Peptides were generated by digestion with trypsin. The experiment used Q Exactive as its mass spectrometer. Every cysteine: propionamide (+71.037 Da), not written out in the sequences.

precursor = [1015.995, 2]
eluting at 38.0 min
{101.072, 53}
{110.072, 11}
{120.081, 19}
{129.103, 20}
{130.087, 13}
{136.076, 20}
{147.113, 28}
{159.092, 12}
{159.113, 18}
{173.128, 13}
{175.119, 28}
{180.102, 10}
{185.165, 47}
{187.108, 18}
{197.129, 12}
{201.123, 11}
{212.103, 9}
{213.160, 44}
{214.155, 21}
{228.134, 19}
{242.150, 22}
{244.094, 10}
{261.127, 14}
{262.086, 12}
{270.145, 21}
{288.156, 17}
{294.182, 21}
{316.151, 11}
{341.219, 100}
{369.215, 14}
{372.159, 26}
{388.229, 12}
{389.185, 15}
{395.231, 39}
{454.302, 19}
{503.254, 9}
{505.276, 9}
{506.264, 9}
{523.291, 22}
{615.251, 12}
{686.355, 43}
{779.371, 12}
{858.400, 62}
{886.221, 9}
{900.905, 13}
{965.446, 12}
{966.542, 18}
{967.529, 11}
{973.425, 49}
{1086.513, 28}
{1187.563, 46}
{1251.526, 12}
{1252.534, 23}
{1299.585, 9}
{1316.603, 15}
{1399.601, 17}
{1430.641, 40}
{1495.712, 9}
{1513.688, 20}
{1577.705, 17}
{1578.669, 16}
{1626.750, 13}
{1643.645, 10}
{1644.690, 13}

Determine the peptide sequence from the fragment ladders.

With m/z 1015.995 and charge 2+, the precursor has a neutral mass of 2029.975 Da.

The y-ion series, read from the C-terminus, with a start of 19.018 (water plus a proton):
y1 147.113: +128.095 = K
y2 294.182: +147.069 = F
y3 395.231: +101.049 = T
y4 523.291: +128.060 = Q
y5 686.355: +163.064 = Y
y7 858.400: +172.045 = possibly D + G
y8 973.425: +115.025 = D
y9 1086.513: +113.088 = L/I
y10 1187.563: +101.050 = T
y11 1316.603: +129.040 = E
y12 1430.641: +114.038 = N
Mass difference, last y ion to MH+: 600.34 = unidentified residues

From a start of one proton (1.007), the b ions read from the N-terminal end:
b2 213.160: +212.153 = possibly L/I + V
b3 341.219: +128.059 = Q
b4 454.302: +113.083 = L/I

From b 454.302, y 1430.641 and the neutral mass: 147.05 = M(+15.99)

That gives [212.153]QLM(ox)NETLD[172.045]YQTFK; these steps do not settle the rest. Read L as L or I.

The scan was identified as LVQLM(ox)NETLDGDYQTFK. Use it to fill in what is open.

LV accounts for the 212.153 gap (calc. 212.152).
GD accounts for the 172.045 gap (calc. 172.048).
Its calculated mass is 2029.967 Da, and the precursor gives 2029.975.

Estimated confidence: 99%
Annotated peaks:
b3+: 341.219
y7+: 858.400
Q immonium: 101.072
y8+: 973.425
a2+: 185.165
y10+: 1187.563
b2+: 213.160
y5+: 686.355
y12+: 1430.641
y3+: 395.231
y9+: 1086.513
y1+: 147.113
internal QL: 242.150
y4+: 523.291
y2+: 294.182
internal QL-CO: 214.155
Y immonium: 136.076
y13-CH4SO+: 1513.688
y1-H2O+: 129.103
b4+: 454.302
internal VQ: 228.134
F immonium: 120.081
y13+: 1577.705
y11+: 1316.603
internal QLM(ox): 389.185
internal LM(ox): 261.127
y1-NH3+: 130.087
y15-H2O++: 900.905
internal M(ox)N: 262.086
internal NE: 244.094
y4-NH3+: 506.264
y4-H2O+: 505.276
y11-NH3+: 1299.585